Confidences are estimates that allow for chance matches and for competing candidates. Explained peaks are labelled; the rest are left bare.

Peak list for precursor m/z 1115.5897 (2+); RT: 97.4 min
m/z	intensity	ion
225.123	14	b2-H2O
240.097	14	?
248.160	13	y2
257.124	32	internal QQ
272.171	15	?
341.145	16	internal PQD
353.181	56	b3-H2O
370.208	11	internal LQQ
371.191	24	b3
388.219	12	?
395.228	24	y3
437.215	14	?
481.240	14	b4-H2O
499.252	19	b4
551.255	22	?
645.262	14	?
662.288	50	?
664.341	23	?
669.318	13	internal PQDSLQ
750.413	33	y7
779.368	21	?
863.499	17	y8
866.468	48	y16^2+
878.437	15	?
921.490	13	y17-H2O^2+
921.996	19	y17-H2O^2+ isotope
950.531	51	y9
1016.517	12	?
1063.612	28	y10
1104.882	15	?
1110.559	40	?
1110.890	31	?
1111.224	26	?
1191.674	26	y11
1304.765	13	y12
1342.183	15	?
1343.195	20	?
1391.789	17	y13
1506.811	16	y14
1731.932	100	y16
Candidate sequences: {"ELQQPQDSLQLSLGNALFTK": "near certain"}
Mods: none
Chemical formula: C98H160N26O33
Calculated monoisotopic mass: 2229.1641 Da
Mass error: +0.3 ppm
Bond coverage: 12 of 19
Precursor neutral mass: 2229.165 Da

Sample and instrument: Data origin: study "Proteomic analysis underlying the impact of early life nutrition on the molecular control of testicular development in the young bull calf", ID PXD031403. In terms of species, the sample is from Bos taurus. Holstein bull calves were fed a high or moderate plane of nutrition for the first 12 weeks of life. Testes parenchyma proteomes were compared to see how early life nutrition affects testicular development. Conditions of this sample: material: testes parenchyma. Proteolysis: trypsin. Acquisition details: instrument Q Exactive, fragmentation HCD.